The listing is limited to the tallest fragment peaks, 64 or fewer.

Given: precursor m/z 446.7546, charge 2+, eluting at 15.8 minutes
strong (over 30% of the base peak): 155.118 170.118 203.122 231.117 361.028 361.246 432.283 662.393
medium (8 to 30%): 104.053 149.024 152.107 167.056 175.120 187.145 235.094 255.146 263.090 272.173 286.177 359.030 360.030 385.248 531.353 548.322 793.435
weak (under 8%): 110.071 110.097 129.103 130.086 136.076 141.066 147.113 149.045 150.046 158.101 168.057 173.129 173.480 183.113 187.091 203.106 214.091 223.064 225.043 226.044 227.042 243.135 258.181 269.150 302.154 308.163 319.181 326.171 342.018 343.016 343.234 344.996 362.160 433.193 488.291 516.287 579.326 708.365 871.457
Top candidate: VMMVAK[hydroxyisobutyryl]K
ID confidence: 90%
Elemental formula: C39H73N9O10S2
Cleavages seen: 6 of 6
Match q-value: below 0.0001
Source protein: Protein disulfide-isomerase A3 (Pdia3, P27773)
Protein positions: 283-289
Species: Mus musculus
Order taken from the database: none
Annotated peaks: y1 = 147.113; y2 = 361.246; y3 = 432.283; y4 = 531.353; y5 = 662.393; y6 = 793.435; b2 = 231.117; b3 = 362.160; y1-H2O = 129.103; y1-NH3 = 130.086; y2-H2O = 343.234; a2 = 203.122; internal-MVA = 302.154; internal-VAK[hydroxyisobutyryl] = 385.248; internal-MMVA = 433.193; internal-MVAK[hydroxyisobutyryl] = 516.287; immonium M = 104.053

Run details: organism=Mus musculus. Protein digestion was performed with trypsin. Fragmentation: HCD; instrument: Q Exactive Plus.